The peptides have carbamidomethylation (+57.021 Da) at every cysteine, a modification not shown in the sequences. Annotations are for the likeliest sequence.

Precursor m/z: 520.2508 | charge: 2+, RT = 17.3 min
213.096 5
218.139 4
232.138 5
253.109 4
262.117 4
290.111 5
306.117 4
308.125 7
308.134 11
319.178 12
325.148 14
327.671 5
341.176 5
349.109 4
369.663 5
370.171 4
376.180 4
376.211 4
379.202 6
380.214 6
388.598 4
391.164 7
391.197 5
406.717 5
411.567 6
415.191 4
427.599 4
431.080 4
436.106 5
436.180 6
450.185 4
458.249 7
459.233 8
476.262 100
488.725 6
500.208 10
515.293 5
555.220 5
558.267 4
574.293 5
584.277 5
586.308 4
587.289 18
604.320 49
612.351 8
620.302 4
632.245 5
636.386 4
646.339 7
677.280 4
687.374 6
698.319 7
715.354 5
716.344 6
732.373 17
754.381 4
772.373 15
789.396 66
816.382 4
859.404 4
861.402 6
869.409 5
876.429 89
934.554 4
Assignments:
- 232.138: y2
- 379.202: y3
- 476.262: y4
- 604.320: y5
- 732.373: y6
- 789.396: y7
- 876.429: y8
- 308.125: b3
- 436.180: b4
- 458.249: y4-H2O
- 459.233: y4-NH3
- 587.289: y5-NH3
- 715.354: y6-NH3
- 772.373: y7-NH3
- 859.404: y8-NH3
- 290.111: b3-H2O
Putative peptide: YSGQQPFGR, probability 0.99
Mods: none
Chemical formula: C46H66N14O14
Intensity explained: 61%
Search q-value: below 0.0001

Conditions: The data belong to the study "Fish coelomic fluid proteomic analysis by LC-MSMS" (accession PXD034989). The proteins were cleaved with trypsin. The data come from timsTOF Pro.